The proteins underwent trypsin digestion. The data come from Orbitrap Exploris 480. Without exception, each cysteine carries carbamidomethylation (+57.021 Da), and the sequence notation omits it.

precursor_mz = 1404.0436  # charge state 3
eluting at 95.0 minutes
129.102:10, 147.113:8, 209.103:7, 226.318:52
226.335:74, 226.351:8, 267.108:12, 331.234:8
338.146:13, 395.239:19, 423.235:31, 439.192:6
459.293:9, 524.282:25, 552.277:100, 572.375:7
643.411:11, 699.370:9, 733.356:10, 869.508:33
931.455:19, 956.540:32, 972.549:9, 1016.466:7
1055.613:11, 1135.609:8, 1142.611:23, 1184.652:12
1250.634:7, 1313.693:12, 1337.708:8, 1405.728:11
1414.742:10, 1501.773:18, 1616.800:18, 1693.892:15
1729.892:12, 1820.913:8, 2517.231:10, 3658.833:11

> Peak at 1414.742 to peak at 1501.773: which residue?
The observed gap, 87.031, agrees with the residue mass of serine (S), 87.032.

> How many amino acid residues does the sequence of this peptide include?
The peptide has 38 residues.

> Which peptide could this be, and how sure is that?
  LTAHEPPLLYDLSKDPGENYNLLDSTEEVSPEALQALK (prob. 99%)

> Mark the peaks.
y1-H2O 129.102 | y1 147.113 | int. AH 209.103 | int. HE 267.108 | y3 331.234 | int. AHE 338.146 | a4 395.239 | b4 423.235 | int. TAHE 439.192 | y4 459.293 | a5 524.282 | b5 552.277 | y5 572.375 | y6 643.411 | int. PPLLYD 699.370 | y8 869.508 | y9 956.540 | b9 972.549 | y10 1055.613 | b10 1135.609 | y11 1184.652 | b11 1250.634 | y12 1313.693 | y13 1414.742 | y14 1501.773 | y15 1616.800 | b15 1693.892 | y16 1729.892 | y33-H2O^2+ 1820.913 | y23 2517.231 | y33 3658.833

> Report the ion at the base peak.
The identity of the m/z 552.277 peak is b5: the first 5 residues (LTAHE), charge 1+.